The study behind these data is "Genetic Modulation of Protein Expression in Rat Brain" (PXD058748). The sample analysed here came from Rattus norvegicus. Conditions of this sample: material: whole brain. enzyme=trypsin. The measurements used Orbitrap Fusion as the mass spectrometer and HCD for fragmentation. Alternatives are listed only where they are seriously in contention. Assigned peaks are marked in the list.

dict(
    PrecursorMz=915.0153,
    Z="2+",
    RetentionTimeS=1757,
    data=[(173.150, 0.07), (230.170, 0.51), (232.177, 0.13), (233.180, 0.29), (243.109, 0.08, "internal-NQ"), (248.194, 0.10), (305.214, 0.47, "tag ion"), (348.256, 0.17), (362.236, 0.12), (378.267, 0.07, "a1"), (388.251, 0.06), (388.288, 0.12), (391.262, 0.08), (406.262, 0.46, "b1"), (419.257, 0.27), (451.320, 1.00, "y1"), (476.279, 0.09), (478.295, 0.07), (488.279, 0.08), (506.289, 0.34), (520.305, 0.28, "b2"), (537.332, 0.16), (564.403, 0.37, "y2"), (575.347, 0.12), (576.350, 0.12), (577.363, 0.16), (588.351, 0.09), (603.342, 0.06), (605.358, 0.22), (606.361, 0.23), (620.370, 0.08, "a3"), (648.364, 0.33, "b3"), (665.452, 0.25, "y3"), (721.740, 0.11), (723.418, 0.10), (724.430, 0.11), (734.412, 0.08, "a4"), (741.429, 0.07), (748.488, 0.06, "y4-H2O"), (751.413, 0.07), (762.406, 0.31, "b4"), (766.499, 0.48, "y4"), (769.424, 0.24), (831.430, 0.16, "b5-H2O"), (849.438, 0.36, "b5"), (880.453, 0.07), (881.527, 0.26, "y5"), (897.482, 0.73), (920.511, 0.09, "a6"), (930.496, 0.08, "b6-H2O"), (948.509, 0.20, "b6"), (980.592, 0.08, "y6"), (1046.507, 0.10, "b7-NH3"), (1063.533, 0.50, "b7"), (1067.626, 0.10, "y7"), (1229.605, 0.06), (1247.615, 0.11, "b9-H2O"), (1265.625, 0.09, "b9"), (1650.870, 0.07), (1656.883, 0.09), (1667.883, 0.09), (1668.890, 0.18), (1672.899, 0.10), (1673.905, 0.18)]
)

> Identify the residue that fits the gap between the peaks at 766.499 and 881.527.
With a residue mass of 115.027, aspartate (D) matches the gap of 115.028.

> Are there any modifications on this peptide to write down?
Affirmative: a TMTpro tag on the N-terminus and a TMTpro tag on K11.

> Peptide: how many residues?
It contains 11 residues.

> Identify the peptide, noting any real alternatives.
(+304.21)-TNQNSVDTTLK(+304.21) [0.99]

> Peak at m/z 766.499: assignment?
The ion at m/z 766.499 is y4, corresponding to the last 4 residues (TTLK), charge 1+.

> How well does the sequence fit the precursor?
The calculated value is m/z 915.0166, and the resulting error is -1.5 ppm.